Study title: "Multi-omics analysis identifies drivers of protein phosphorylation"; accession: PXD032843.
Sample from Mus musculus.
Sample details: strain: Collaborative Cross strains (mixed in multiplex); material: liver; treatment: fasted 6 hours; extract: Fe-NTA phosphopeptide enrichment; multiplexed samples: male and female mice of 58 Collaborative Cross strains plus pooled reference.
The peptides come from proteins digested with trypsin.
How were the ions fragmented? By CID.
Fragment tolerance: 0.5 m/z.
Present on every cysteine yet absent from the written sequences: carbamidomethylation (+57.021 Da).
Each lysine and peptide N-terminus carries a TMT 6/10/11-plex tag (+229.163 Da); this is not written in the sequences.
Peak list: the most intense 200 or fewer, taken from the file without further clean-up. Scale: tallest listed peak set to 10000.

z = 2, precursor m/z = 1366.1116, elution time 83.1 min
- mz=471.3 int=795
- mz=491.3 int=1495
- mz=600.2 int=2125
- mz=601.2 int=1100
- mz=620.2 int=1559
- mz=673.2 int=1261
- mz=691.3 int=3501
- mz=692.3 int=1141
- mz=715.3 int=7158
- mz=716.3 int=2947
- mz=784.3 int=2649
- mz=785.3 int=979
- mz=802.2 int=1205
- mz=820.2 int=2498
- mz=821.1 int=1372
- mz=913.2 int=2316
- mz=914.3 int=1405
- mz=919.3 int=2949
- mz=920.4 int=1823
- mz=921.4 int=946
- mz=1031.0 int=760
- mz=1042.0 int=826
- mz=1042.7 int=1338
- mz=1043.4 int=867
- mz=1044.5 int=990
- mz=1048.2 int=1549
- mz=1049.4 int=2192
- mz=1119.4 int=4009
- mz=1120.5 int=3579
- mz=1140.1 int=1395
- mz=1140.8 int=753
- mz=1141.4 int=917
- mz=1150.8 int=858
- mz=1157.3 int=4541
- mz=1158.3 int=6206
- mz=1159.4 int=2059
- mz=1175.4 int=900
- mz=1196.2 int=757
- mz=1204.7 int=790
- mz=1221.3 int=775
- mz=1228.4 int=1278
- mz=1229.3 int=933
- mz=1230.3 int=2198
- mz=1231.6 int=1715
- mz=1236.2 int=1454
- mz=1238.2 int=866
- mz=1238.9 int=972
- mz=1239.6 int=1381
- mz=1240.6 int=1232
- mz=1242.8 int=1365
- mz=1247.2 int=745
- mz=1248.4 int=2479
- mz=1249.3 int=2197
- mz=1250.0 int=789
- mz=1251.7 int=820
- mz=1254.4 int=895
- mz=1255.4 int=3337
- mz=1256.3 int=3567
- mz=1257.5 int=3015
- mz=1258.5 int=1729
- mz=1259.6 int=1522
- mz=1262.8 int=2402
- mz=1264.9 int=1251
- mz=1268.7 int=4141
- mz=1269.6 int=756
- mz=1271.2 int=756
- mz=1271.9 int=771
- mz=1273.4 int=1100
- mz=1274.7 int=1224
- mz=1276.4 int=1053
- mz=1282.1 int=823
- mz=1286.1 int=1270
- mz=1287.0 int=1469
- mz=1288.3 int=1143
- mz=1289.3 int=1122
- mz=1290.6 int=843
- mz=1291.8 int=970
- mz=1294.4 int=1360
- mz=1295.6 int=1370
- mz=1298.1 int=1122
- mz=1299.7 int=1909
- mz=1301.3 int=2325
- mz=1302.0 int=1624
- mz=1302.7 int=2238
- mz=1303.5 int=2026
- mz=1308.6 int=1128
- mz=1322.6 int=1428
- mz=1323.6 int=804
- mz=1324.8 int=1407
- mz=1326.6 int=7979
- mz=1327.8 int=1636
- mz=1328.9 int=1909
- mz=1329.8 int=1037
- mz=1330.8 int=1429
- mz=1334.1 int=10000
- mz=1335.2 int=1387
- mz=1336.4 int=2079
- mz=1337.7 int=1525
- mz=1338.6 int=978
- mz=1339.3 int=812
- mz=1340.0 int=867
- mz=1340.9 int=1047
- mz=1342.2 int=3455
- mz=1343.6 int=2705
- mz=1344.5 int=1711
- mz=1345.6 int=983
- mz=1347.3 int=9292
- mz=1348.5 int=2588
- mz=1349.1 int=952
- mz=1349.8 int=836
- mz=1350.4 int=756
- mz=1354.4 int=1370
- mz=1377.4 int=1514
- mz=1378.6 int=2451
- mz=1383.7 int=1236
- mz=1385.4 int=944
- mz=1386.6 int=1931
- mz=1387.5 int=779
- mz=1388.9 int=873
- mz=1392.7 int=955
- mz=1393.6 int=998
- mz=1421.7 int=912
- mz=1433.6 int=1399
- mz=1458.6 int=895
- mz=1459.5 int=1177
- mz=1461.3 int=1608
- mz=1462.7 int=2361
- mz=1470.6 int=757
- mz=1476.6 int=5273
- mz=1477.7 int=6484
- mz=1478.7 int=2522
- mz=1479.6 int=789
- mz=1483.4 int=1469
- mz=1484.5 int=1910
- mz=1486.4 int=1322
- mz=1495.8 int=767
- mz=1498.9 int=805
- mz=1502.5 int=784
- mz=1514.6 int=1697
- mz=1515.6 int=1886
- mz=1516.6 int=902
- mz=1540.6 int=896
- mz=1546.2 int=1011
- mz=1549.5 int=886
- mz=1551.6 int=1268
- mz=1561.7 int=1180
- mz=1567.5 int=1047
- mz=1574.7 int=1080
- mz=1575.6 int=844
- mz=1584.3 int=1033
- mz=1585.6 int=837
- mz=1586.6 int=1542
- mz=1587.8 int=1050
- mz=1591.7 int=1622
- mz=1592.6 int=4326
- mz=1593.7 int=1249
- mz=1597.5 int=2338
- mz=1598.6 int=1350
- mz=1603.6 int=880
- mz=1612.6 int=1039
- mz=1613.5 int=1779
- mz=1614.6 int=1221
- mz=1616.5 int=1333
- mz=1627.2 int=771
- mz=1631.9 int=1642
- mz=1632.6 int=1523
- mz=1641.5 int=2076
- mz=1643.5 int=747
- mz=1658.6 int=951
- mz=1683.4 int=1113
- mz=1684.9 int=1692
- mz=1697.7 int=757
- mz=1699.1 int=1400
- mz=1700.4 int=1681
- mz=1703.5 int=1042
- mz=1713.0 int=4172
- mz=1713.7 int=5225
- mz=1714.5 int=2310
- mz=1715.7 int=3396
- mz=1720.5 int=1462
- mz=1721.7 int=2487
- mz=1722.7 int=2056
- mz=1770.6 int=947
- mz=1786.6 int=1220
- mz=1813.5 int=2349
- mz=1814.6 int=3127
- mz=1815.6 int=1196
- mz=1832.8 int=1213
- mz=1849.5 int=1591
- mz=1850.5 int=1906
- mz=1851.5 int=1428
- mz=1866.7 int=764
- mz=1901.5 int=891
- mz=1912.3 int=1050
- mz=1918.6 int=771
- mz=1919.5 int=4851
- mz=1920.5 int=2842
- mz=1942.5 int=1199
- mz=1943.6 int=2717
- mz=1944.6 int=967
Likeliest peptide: AGLEDS(ph)EEDVEEAEVEAEDK 99%
PTMs: phosphorylation on S6
Cleavages seen: 12 of 19
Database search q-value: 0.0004
From protein: Tubulin beta-1 chain (Tubb1, A2AQ07)
Taxon: Mus musculus
Peak labels:
mz,ion
471.3,b3
491.3,y2
600.2,b4
601.2,b4+i
620.2,y3
673.2,y4-H2O
691.3,y4
692.3,y4+i
715.3,b5
716.3,b5+i
784.3,b6-H3PO4
785.3,b6-H3PO4+i
919.3,y6
920.4,y6+i
1119.4,y8
1120.5,y8+i
1157.3,b9-H3PO4
1248.4,y9
1249.3,y9+i
1255.4,b9
1354.4,b10
1385.4,b11-H3PO4
1458.6,y11-H2O
1476.6,y11
1483.4,b11
1514.6,b12-H3PO4
1515.6,b12-H3PO4+i
1585.6,b13-H3PO4
1591.7,y12
1612.6,b12
1918.6,y15-H3PO4